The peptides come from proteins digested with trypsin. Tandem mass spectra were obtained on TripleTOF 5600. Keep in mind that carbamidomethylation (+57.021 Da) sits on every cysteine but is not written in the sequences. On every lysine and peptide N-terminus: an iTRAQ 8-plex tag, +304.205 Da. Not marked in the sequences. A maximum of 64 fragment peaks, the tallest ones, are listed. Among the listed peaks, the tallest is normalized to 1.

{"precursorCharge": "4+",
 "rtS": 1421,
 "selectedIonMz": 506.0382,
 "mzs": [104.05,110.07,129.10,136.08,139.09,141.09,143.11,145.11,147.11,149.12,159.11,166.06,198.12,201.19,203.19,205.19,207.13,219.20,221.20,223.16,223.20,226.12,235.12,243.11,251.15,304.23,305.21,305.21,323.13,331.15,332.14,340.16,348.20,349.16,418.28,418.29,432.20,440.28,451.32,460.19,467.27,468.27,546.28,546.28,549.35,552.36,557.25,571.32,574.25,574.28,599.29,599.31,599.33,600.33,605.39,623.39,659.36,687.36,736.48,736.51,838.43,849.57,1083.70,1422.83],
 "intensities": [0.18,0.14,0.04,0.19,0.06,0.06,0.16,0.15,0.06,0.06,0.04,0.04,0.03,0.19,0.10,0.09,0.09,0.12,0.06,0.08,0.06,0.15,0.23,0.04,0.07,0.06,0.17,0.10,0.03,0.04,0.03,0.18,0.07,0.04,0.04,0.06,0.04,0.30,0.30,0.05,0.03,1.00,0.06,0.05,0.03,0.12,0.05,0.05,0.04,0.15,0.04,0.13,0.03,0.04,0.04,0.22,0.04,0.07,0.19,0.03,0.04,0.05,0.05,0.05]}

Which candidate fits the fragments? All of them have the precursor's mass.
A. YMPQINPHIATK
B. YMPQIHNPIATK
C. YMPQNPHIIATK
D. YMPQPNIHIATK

C, sequence YMPQNPHIIATK.

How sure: 99%
Peak annotations: 451.32: y1+; 552.36: y2+; 623.39: y3+; 736.48: y4+; 849.57: y5+; 1083.70: y7+; 1422.83: y10+; 468.27: b1+; 599.31: b2+; 605.39: y3-H2O+; 440.28: a1+; 571.32: a2+; 104.05: M immonium; 110.07: H immonium; 136.08: Y immonium; 305.21: tag ion